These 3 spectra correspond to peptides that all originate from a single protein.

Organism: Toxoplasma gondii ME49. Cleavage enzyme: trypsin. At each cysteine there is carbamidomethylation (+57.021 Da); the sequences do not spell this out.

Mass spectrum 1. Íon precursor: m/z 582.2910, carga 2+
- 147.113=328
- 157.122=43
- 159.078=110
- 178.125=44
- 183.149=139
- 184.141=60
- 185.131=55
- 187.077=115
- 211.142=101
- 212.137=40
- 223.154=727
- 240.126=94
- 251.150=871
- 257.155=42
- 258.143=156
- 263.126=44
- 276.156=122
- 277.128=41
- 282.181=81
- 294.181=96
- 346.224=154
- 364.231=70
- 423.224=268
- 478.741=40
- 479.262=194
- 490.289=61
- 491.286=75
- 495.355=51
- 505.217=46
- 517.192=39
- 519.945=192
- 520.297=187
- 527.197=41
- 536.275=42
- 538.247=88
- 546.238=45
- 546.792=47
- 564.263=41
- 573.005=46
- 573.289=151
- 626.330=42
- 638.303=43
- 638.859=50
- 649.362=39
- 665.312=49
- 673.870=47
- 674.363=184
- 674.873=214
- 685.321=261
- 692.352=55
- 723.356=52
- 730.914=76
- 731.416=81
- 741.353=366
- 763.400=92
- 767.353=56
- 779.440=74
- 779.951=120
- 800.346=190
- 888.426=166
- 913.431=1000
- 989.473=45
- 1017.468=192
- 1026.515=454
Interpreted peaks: {"147.11": "y1", "223.15": "a2", "251.15": "b2", "258.14": "y2-H2O", "276.16": "y2", "346.22": "b3-H2O", "364.23": "b3", "423.22": "y3", "479.26": "b4", "538.25": "y4", "573.29": "p-H2O(2+)", "626.33": "b5", "685.32": "y5", "741.35": "b6", "800.35": "y6", "888.43": "b7", "913.43": "y7", "989.47": "a8", "1017.47": "b8", "1026.52": "y8"}
Candidate: HLLDFDFEK, almost certain, 99%

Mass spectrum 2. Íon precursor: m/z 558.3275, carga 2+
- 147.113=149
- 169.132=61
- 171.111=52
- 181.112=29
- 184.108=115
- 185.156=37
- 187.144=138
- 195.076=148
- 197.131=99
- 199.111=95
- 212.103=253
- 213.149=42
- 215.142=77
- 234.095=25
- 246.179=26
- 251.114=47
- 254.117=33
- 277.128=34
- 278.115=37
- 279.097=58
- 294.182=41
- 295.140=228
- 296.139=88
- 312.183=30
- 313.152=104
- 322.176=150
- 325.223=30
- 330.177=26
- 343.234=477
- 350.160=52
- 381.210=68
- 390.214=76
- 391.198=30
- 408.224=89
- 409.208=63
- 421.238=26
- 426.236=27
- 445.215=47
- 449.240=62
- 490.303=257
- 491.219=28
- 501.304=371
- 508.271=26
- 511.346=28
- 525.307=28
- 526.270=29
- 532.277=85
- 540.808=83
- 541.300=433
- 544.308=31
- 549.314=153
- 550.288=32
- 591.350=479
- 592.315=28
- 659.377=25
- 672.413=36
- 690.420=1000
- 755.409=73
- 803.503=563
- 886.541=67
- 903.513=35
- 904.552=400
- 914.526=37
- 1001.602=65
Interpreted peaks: {"147.11": "y1", "184.11": "a2", "195.08": "b2-NH3", "212.10": "b2", "246.18": "y2", "295.14": "b3-H2O", "313.15": "b3", "325.22": "y3-H2O", "343.23": "y3", "408.22": "b4-H2O", "409.21": "b4-NH3", "426.24": "b4", "490.30": "y4", "501.30": "y9(2+)", "508.27": "b5-NH3", "525.31": "b5", "591.35": "y5", "659.38": "int(PTIVTF)", "672.41": "y6-H2O", "690.42": "y6", "755.41": "b7-H2O", "803.50": "y7", "886.54": "y8-H2O", "904.55": "y8", "1001.60": "y9"}
Candidate: NPTIVTFPVK, almost certain, 99%

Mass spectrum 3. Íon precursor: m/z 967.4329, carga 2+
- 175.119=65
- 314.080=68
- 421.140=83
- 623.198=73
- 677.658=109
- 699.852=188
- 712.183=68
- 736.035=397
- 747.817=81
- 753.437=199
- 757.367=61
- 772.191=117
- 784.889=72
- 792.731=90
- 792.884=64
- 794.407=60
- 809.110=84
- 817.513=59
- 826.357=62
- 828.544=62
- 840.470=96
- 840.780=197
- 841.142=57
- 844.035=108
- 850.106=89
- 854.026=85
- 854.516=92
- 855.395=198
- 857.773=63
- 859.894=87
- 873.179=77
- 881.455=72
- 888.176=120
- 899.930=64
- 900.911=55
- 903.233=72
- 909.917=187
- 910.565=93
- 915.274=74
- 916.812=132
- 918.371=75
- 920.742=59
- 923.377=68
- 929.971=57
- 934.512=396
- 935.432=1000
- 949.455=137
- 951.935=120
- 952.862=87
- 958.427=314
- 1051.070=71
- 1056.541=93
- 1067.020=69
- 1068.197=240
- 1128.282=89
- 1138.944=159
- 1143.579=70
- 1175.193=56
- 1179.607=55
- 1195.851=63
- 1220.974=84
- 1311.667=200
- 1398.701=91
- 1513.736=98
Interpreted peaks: {"175.12": "y1", "421.14": "b4", "623.20": "b6", "699.85": "y14(2+)", "753.44": "y7", "757.37": "y15(2+)", "792.88": "y16(2+)", "840.47": "y8", "900.91": "y18-H2O(2+)", "909.92": "y18(2+)", "935.43": "p-CH4SO(2+)", "958.43": "p-H2O(2+)", "1056.54": "y10", "1143.58": "y11", "1311.67": "y13", "1398.70": "y14", "1513.74": "y15"}
Candidate: DSM[+15.9949]ADSPASSESPAGPQKR, almost certain, 99%

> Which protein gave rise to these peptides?
Ubiquitin specific protease 39 isoform 2, putative (TGME49_294360, A0A125YRG5).

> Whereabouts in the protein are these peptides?
DSMADSPASSESPAGPQKR (15-33), HLLDFDFEK (84-92), NPTIVTFPVK (415-424).

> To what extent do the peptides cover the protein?
38 of the 571 residues, or 7%.